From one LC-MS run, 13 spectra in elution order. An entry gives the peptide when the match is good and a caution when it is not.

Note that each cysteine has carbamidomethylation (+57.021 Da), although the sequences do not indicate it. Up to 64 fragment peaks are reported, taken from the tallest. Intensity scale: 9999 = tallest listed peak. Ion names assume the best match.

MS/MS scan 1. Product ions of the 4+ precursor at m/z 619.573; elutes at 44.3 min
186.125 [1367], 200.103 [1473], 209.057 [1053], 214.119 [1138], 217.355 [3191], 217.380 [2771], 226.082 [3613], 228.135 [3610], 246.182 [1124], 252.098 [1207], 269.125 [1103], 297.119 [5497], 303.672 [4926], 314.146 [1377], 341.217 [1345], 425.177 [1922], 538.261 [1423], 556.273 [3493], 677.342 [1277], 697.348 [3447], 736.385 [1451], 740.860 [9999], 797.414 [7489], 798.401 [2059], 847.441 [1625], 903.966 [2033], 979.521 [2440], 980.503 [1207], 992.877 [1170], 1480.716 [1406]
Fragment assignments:
| m/z | ion |
|---|---|
| 186.125 | int(NV-CO) |
| 200.103 | int(AQ) |
| 214.119 | int(NV) |
| 226.082 | b2-H2O |
| 228.135 | int(LN) |
| 246.182 | y2 |
| 297.119 | b3-H2O |
| 314.146 | int(NAQ) |
| 341.217 | int(LLN) |
| 425.177 | b4-H2O |
| 538.261 | b5-H2O |
| 556.273 | b5 |
| 697.348 | y13²⁺ |
| 736.385 | y7 |
| 740.860 | y14²⁺ |
| 797.414 | y15²⁺ |
| 903.966 | y17²⁺ |
| 979.521 | y9 |
| 1480.716 | y14 |
Top candidate: ENAQLLNVISGNDKKDSTSSQVK, probability 90%
Explained intensity: 72%
Source protein: Glutamyl-tRNA(Gln) amidotransferase subunit A (gatA, Q8DSG5)
Position in protein: 220-242

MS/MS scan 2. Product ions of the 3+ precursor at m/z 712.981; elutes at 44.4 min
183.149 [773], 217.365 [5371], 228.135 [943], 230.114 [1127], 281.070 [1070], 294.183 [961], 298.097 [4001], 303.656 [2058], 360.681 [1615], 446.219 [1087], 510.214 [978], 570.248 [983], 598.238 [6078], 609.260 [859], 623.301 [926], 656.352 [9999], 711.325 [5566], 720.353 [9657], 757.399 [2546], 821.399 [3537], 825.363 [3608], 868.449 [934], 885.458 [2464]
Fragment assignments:
| m/z | ion |
|---|---|
| 228.135 | int(IN) |
| 230.114 | int(TQ) |
| 298.097 | b2 |
| 360.681 | y6²⁺ |
| 446.219 | y4-CH4SO |
| 510.214 | y4 |
| 570.248 | a6 |
| 598.238 | b6 |
| 623.301 | y5 |
| 656.352 | y6-CH4SO |
| 711.325 | b7 |
| 720.353 | y6 |
| 757.399 | y7-CH4SO |
| 821.399 | y7 |
| 825.363 | b8 |
| 885.458 | y8-CH4SO |
Top candidate: CHGSGVINM[Oxidation]DTQTPLGM[Oxidation]MR, probability 45%; CHGSGVINM[Oxidation]DTQTPLGMM[Oxidation]R, probability 45%
Source protein: Chaperone protein DnaJ (dnaJ, Q8DWH2)
Position in protein: 166-184

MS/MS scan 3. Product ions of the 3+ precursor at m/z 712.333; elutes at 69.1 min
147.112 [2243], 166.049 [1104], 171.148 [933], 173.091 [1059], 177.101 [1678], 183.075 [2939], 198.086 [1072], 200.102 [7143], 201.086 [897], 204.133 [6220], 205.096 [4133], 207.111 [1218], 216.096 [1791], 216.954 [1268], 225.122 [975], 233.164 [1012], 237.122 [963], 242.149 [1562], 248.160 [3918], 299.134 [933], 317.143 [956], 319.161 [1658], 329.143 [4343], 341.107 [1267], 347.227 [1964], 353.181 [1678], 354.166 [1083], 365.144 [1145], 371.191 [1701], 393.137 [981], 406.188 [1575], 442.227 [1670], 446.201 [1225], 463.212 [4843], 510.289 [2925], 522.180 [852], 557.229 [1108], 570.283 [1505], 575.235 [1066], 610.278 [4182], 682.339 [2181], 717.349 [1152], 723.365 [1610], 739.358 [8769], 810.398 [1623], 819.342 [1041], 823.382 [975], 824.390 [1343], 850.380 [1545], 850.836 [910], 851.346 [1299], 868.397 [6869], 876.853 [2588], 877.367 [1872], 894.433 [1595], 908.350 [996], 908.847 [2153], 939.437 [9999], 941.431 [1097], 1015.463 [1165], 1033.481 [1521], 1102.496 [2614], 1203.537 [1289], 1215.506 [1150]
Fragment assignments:
| m/z | ion |
|---|---|
| 147.112 | y1 |
| 173.091 | int(AE-CO) |
| 183.075 | b2-NH3 |
| 198.086 | int(TN-H2O) |
| 200.102 | b2 |
| 201.086 | int(AE) |
| 216.096 | int(TN) |
| 242.149 | int(LQ) |
| 248.160 | y2 |
| 299.134 | int(TNT-H2O) |
| 317.143 | int(TNT) |
| 329.143 | b3 |
| 347.227 | y3 |
| 353.181 | int(QEL-H2O) |
| 371.191 | int(QEL) |
| 393.137 | int(GGDY) |
| 442.227 | b4 |
| 510.289 | y4 |
| 570.283 | b5 |
| 682.339 | y6 |
| 717.349 | b6 |
| 739.358 | y7 |
| 850.380 | y8-H2O |
| 868.397 | y8 |
| 939.437 | y9 |
| 1033.481 | b9 |
| 1102.496 | y10 |
| 1203.537 | y11 |
Top candidate: AQELQFTNTYAEGGDYVTK, probability 99%
Explained intensity: 56%
Source protein: Cell division protein FtsA (ftsA, A0AAX1JZP4)
Position in protein: 221-239

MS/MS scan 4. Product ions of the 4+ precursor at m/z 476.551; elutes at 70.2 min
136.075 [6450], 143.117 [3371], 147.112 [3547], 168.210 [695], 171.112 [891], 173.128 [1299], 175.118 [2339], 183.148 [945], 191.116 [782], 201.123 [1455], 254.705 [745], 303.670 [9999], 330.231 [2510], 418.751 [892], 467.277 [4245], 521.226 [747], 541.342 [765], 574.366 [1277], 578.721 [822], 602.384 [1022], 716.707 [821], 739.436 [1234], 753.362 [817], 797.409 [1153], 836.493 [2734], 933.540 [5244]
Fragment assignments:
| m/z | ion |
|---|---|
| 147.112 | y1 |
| 418.751 | y7²⁺ |
| 467.277 | y8²⁺ |
| 574.366 | b5 |
| 602.384 | y5 |
| 739.436 | y6 |
| 836.493 | y7 |
| 933.540 | y8 |
Top candidate: KKFGLIGLLPPHIQTLK, probability 90%
Explained intensity: 36%
Source protein: Malolactic enzyme (IGS65_008360, A0AAX1K1Q5)
Position in protein: 24-40

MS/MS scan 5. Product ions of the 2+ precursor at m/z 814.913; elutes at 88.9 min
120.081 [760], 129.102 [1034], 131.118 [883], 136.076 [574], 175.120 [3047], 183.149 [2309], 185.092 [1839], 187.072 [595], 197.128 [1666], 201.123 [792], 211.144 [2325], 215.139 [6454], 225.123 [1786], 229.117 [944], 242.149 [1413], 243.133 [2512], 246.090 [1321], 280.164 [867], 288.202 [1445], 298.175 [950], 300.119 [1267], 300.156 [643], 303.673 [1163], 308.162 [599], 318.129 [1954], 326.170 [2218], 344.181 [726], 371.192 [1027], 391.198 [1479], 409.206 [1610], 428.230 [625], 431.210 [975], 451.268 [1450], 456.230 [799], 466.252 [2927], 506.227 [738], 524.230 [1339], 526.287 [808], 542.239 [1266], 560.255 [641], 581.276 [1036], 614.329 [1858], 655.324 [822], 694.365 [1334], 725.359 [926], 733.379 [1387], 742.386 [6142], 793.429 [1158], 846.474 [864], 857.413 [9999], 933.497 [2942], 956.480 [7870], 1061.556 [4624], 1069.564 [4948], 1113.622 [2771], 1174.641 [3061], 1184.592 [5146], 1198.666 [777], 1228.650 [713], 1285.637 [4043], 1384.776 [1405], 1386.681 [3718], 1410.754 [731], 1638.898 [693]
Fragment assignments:
| m/z | ion |
|---|---|
| 136.076 | immonium Y |
| 175.120 | y1 |
| 201.123 | int(DL-CO) |
| 215.139 | a2 |
| 225.123 | b2-H2O |
| 229.117 | int(DL) |
| 243.133 | b2 |
| 288.202 | y2 |
| 300.119 | int(TTD-H2O) |
| 318.129 | int(TTD) |
| 326.170 | b3-H2O |
| 344.181 | b3 |
| 431.210 | int(LTTD) |
| 451.268 | y3 |
| 506.227 | int(VDQY) |
| 542.239 | b5-H2O |
| 560.255 | b5 |
| 614.329 | y4 |
| 655.324 | b6-H2O |
| 725.359 | y5-NH3 |
| 742.386 | y5 |
| 857.413 | y6 |
| 956.480 | y7 |
| 1069.564 | y8 |
| 1184.592 | y9 |
| 1285.637 | y10 |
| 1386.681 | y11 |
Top candidate: ELTTDLVDQYYIR, probability 99%
Explained intensity: 59%
Source protein: DEAD-box ATP-dependent RNA helicase CshA (cshA, A0AAX1K0W5)
Position in protein: 208-220
Probable second peptide in the scan: MNPLIQSLTESQLR [z=2] - b2 246.090, y6 733.379, y8 933.497, y9 1061.556, y10 1174.641, y12 1384.776

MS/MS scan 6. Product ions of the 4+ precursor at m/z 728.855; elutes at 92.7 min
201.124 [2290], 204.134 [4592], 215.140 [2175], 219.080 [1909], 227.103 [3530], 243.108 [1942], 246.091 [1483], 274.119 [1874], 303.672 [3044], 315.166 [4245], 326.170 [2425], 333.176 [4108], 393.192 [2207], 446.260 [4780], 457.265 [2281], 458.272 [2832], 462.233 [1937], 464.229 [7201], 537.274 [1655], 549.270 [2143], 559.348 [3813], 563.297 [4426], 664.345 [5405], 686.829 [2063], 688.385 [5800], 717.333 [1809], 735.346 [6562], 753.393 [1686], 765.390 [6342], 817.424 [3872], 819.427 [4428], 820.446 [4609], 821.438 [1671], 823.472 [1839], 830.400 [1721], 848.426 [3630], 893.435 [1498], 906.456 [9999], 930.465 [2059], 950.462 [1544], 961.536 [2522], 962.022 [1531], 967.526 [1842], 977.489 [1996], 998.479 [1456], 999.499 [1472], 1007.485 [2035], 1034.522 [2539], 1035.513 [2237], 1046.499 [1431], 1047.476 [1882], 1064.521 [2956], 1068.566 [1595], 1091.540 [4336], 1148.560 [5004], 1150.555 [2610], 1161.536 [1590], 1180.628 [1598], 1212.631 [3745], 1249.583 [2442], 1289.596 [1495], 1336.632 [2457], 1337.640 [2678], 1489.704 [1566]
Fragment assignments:
| m/z | ion |
|---|---|
| 243.108 | int(GGQ) |
| 246.091 | int(MGG) |
| 393.192 | y3 |
| 464.229 | y4 |
| 563.297 | y5 |
| 664.345 | y6 |
| 686.829 | b13-H2O²⁺ |
| 765.390 | y7 |
| 893.435 | y8 |
| 950.462 | y9 |
| 1007.485 | y10 |
| 1046.499 | y11-H2O |
| 1047.476 | y11-NH3 |
| 1064.521 | y11 |
| 1148.560 | y22-NH3²⁺ |
| 1161.536 | b10 |
| 1289.596 | b12 |
| 1489.704 | b14 |
Top candidate: SVLNEGEREFGATVIDMGGGQTTVASMR, probability 90%
Explained intensity: 28%
Source protein: Cell division protein FtsA (ftsA, A0AAX1JZP4)
Position in protein: 193-220
Probable second peptide in the scan: ADKFSWISTGGGASMELLEGK [z=3] - y2 204.134, b3 315.166, y3 333.176, y4 446.260, b4 462.233, y6 688.385, b6 735.346, y7 819.427, b7 848.426, y8 906.456, y9 977.489, y11 1091.540, y14 1336.632

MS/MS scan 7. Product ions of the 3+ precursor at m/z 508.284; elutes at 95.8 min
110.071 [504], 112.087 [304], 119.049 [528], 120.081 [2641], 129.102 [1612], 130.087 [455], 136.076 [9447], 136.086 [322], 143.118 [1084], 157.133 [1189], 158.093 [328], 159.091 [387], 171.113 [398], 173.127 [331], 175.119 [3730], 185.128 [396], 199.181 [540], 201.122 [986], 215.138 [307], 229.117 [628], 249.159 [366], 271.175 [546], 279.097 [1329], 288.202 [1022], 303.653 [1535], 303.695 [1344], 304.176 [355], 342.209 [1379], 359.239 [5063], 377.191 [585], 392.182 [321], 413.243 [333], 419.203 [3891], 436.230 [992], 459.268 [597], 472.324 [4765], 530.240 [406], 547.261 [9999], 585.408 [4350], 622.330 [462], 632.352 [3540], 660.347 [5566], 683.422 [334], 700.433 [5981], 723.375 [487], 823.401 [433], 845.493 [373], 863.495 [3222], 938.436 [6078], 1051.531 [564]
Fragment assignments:
| m/z | ion |
|---|---|
| 112.087 | immonium R-NH3 |
| 120.081 | immonium F |
| 136.076 | immonium Y |
| 157.133 | int(IA-CO) |
| 158.093 | y1-NH3 |
| 175.119 | y1 |
| 185.128 | int(IA) |
| 201.122 | int(DL-CO) |
| 229.117 | int(DL) |
| 271.175 | y2-NH3 |
| 279.097 | int(YD) |
| 288.202 | y2 |
| 304.176 | b2 |
| 342.209 | y3-NH3 |
| 359.239 | y3 |
| 392.182 | int(IYD) |
| 419.203 | b3 |
| 472.324 | y4 |
| 530.240 | b4-NH3 |
| 547.261 | b4 |
| 585.408 | y5 |
| 632.352 | a5 |
| 660.347 | b5 |
| 700.433 | y6 |
| 823.401 | b6 |
| 845.493 | y7-H2O |
| 863.495 | y7 |
| 938.436 | b7 |
Top candidate: RFDQIYDLIAIR, probability 99%
Explained intensity: 85%
Source protein: GTP diphosphokinase (IGS65_007020, A0AAX1K114)
Position in protein: 258-269

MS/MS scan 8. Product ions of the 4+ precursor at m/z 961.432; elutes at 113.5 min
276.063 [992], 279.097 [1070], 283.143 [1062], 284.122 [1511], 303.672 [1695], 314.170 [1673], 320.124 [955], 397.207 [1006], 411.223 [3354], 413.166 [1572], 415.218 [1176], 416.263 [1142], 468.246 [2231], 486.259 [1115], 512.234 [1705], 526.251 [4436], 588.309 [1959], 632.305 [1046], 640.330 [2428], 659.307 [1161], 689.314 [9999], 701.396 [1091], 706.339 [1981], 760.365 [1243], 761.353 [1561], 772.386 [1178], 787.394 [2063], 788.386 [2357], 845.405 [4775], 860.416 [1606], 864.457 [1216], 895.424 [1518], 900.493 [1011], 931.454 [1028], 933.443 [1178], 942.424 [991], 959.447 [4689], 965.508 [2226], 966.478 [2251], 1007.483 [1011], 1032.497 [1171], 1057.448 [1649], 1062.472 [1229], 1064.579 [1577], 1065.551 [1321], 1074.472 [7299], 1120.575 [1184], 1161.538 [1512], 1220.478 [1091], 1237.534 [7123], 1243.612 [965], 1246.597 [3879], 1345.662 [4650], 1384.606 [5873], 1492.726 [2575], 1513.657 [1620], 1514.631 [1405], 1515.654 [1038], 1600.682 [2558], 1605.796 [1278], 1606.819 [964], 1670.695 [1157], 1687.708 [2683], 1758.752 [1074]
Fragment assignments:
| m/z | ion |
|---|---|
| 276.063 | int(DC) |
| 279.097 | int(YD) |
| 284.122 | int(PGE) |
| 314.170 | b3 |
| 320.124 | int(GFD) |
| 397.207 | b4-H2O |
| 411.223 | y3 |
| 413.166 | int(PGEE) |
| 415.218 | b4 |
| 468.246 | b5-H2O |
| 486.259 | b5 |
| 512.234 | int(PGEEV) |
| 526.251 | y4 |
| 659.307 | int(PGEEVF) |
| 689.314 | y5 |
| 706.339 | b7 |
| 788.386 | y6 |
| 845.405 | y7 |
| 942.424 | y8-NH3 |
| 959.447 | y8 |
| 1057.448 | y9-NH3 |
| 1074.472 | y9 |
| 1237.534 | y10 |
| 1246.597 | b12 |
| 1345.662 | b13 |
| 1384.606 | y11 |
| 1492.726 | b14 |
| 1513.657 | y12 |
| 1600.682 | y13 |
| 1605.796 | b15 |
| 1670.695 | y14-NH3 |
| 1687.708 | y14 |
| 1758.752 | y15 |
Top candidate: AIETAGYKPGEEVFLGFDCASSEFYDNGVYDYTK, probability 99%
Explained intensity: 68%
Source protein: Enolase (eno, Q8DTS9)
Position in protein: 225-258

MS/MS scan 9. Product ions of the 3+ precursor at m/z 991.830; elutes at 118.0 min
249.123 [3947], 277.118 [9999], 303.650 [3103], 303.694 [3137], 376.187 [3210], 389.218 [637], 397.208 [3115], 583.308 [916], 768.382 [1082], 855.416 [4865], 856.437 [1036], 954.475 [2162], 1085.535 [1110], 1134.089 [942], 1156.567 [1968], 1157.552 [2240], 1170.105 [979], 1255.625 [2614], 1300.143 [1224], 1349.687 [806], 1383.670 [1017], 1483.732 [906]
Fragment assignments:
| m/z | ion |
|---|---|
| 249.123 | a2 |
| 277.118 | b2 |
| 376.187 | b3 |
| 397.208 | y3 |
| 583.308 | y5 |
| 768.382 | y7 |
| 855.416 | y8 |
| 954.475 | y9 |
| 1085.535 | y10 |
| 1134.089 | y23²⁺ |
| 1156.567 | y11 |
| 1255.625 | y12 |
| 1483.732 | y14 |
Top candidate: FEVMEASANGVGGLKEVVAMVSGQSVYSK, probability 90%
Explained intensity: 72%
Source protein: Peptide chain release factor 1 (prfA, Q8DU64)
Position in protein: 148-176

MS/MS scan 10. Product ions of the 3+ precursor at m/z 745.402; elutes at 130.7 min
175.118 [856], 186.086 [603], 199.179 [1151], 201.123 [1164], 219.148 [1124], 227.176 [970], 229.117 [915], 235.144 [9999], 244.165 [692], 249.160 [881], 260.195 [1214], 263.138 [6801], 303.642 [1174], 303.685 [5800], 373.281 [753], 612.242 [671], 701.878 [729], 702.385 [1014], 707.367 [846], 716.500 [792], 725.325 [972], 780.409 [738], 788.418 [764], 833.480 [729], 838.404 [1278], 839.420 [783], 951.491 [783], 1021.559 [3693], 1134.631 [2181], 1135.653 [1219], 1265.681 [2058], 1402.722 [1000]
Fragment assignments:
| m/z | ion |
|---|---|
| 186.086 | int(NA) |
| 199.179 | int(II-CO) |
| 201.123 | int(LS) |
| 227.176 | int(II) |
| 229.117 | int(ID) |
| 235.144 | a2 |
| 260.195 | y2 |
| 263.138 | b2 |
| 373.281 | y3 |
| 701.878 | y13²⁺ |
| 702.385 | y13²⁺ iso1 |
| 833.480 | y8 |
| 951.491 | b8-H2O |
| 1021.559 | y10 |
| 1134.631 | y11 |
| 1265.681 | y12 |
| 1402.722 | y13 |
Top candidate: VYIIDEVHMLSTGAFNALLK, probability 90%
Explained intensity: 66%
Source protein: DNA-directed DNA polymerase (dnaX, A0AAX1K2P3)
Position in protein: 121-140

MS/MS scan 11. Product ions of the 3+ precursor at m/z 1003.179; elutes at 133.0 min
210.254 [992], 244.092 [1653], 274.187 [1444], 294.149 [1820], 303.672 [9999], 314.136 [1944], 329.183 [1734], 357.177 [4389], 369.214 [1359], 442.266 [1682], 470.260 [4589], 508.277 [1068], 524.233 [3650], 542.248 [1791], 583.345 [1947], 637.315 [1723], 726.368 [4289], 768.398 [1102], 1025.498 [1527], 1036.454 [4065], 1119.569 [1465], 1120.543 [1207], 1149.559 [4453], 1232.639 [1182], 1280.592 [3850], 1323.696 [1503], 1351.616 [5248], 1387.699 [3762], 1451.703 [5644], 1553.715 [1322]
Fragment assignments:
| m/z | ion |
|---|---|
| 244.092 | b3 |
| 294.149 | y2 |
| 314.136 | int(PSE) |
| 329.183 | a4 |
| 357.177 | b4 |
| 369.214 | int(PTAV) |
| 442.266 | a5 |
| 470.260 | b5 |
| 508.277 | y4 |
| 583.345 | b6 |
| 637.315 | y5-H2O |
| 726.368 | y12²⁺ |
| 768.398 | y6 |
| 1025.498 | y8 |
| 1451.703 | y12 |
Top candidate: GADILIFDEPTAVLTPSEIQELM[Oxidation]TIM[Oxidation]K, probability 90%
Explained intensity: 44%
Source protein: ABC transporter ATP-binding protein (IGS65_002670, A0AAX1K4I4)
Position in protein: 159-185

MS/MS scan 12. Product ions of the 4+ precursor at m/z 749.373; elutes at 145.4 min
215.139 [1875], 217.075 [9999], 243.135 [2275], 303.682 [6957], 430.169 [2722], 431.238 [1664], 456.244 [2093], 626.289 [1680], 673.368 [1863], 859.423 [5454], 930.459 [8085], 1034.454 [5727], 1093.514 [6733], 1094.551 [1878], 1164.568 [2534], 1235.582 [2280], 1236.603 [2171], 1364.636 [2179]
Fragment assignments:
| m/z | ion |
|---|---|
| 215.139 | int(LT) |
| 430.169 | b3 |
| 431.238 | y3 |
| 626.289 | b5-H2O |
| 673.368 | y5 |
| 859.423 | y7 |
| 930.459 | y8 |
| 1034.454 | b8 |
| 1093.514 | y9 |
| 1164.568 | y10 |
| 1235.582 | y11 |
| 1364.636 | y12 |
Top candidate: EHYLTFQDWLLAIEAAYAADELHFK, probability 90%
Explained intensity: 63%
Source protein: ATP-dependent helicase/nuclease subunit A (addA, Q8DT76)
Position in protein: 921-945

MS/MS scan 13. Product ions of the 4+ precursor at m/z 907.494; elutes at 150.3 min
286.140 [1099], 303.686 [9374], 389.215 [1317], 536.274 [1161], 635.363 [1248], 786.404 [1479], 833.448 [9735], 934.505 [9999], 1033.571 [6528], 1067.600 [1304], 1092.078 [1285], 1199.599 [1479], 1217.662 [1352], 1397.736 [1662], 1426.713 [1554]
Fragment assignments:
| m/z | ion |
|---|---|
| 286.140 | b3 |
| 389.215 | y4 |
| 536.274 | y5 |
| 635.363 | y6 |
| 786.404 | b9 |
| 833.448 | y8 |
| 934.505 | y9 |
| 1033.571 | y10 |
| 1092.078 | b22²⁺ |
| 1397.736 | b28²⁺ |
Top candidate: LDGATGSAIVVTMEGTRPILAEVQALVTPTVFGNAK, probability 90%
Explained intensity: 70%
Source protein: DNA repair protein RadA (radA, A0AAX1K1T7)
Position in protein: 298-333

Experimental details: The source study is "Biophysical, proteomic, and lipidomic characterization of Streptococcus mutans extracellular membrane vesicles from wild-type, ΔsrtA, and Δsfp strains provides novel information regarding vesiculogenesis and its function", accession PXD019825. The sample derives from Streptococcus mutans serotype C. Bligh and Dyer protein extraction, trypsin/Lys-C digestion, nanoLC on C18 with a 260 min gradient, Q Exactive HF Orbitrap, label-free, data-dependent acquisition. Experimental condition: material: cytoplasmic membrane; medium: Terleckyj defined medium; genotype: wild type. The peptides come from proteins digested with trypsin. The spectra were recorded on Q Exactive HF.